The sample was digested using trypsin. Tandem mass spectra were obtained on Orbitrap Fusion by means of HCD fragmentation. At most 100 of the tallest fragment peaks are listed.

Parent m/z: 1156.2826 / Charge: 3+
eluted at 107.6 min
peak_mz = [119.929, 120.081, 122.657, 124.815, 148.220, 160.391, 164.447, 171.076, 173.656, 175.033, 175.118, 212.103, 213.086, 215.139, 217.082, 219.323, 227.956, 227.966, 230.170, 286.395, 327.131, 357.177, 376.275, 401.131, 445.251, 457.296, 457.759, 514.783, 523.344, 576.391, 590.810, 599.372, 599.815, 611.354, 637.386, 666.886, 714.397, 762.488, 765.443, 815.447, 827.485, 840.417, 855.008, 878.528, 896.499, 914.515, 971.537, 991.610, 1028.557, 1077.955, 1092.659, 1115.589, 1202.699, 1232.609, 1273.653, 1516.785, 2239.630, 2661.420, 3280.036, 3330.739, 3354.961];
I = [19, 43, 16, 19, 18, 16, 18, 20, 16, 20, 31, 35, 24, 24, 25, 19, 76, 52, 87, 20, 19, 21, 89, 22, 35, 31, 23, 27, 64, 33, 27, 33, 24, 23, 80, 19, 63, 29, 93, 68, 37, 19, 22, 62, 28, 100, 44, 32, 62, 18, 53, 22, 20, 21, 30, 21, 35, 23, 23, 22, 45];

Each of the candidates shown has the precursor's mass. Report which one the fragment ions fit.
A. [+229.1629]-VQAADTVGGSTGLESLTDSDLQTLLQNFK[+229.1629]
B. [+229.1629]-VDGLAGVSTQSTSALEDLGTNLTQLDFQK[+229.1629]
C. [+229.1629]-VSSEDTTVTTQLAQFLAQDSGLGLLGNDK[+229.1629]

A, namely [+229.1629]-VQAADTVGGSTGLESLTDSDLQTLLQNFK[+229.1629].

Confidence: 0.99
Ion assignments:
120.08  F immonium
215.14  internal LT
217.08  internal DT
230.17  whole tag
357.18  internal DLQ
376.28  y1
457.30  b2
523.34  y2
599.37  b4
637.39  y3
714.40  b5
765.44  y4
815.45  b6
878.53  y5
896.50  b7-H2O
914.52  b7
971.54  b8
991.61  y6
1028.56  b9
1092.66  y7
1115.59  b10
1202.70  y8-H2O
1273.65  b12